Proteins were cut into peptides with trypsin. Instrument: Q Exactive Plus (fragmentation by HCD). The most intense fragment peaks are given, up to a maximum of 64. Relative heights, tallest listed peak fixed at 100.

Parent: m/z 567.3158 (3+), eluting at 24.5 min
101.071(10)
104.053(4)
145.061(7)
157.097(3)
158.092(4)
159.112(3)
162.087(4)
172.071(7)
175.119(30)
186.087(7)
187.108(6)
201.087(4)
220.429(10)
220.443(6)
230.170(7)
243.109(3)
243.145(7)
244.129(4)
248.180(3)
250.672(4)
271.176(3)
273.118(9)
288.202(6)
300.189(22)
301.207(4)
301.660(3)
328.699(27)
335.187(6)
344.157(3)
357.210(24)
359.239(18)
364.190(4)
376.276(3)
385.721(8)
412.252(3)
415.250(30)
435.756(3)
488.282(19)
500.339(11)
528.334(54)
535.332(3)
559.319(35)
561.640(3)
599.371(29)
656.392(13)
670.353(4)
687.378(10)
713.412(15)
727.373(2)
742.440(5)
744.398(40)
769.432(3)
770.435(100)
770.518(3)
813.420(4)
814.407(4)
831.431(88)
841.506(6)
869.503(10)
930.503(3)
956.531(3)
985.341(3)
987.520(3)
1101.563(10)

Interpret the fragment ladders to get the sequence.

The precursor ion (m/z 567.3158, charge 3+) has a neutral mass of 1698.926 Da.

Beginning at water plus a proton (19.018), read the y ions from the C-terminus:
y1 175.119: +156.101 = R
y2 288.202: +113.083 = L/I
y3 359.239: +71.037 = A
y4 488.282: +129.043 = E
y5 559.319: +71.037 = A
y6 687.378: +128.059 = Q
y7 744.398: +57.020 = G
y8 831.431: +87.033 = S
y9 930.503: +99.072 = V
y10 987.520: +57.017 = G
y(n) 1101.563: +114.043 = a gap consistent with N, or G + G
Going from the last y ion to the whole peptide (MH+): 598.37 = a gap, not read here

Here is the b series, read from the N-terminus and starting from a proton (1.007):
b1 301.207: +300.200 = A with the terminal +229.16
b2 415.250: +114.043 = N
b3 528.334: +113.084 = L/I
b4 599.371: +71.037 = A
b5 656.392: +57.021 = G
b6 713.412: +57.020 = G
b7 770.435: +57.023 = G
b8 869.503: +99.068 = V
b9 956.531: +87.028 = S

The matching peptide is [TMT6plex]-ANIAGGGVSGQAEALR; 1698.922 Da is its calculated mass. Caveat: nothing in these steps tells L from I.

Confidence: 99%
What each peak is:
101.071: immonium Q
145.061: internal-SG
157.097: internal-GV
158.092: y1-NH3
159.112: internal-VS-CO
172.071: internal-GGG
175.119: y1
186.087: internal-GQ
187.108: internal-VS
201.087: internal-AE
230.170: whole tag
243.109: internal-AGGG
244.129: internal-GVS
271.176: y2-NH3
273.118: internal-SGQ
288.202: y2
301.207: b1
335.187: y6-H2O++
344.157: internal-SGQA
359.239: y3
364.190: y7-NH3++
415.250: b2
488.282: y4
500.339: a3
528.334: b3
559.319: y5
561.640: p-NH3+++
599.371: b4
656.392: b5
670.353: y6-NH3
687.378: y6
713.412: b6
727.373: y7-NH3
742.440: a7
744.398: y7
770.435: b7
813.420: y8-H2O
814.407: y8-NH3
831.431: y8
841.506: a8
869.503: b8
930.503: y9
956.531: b9
987.520: y10
1101.563: y12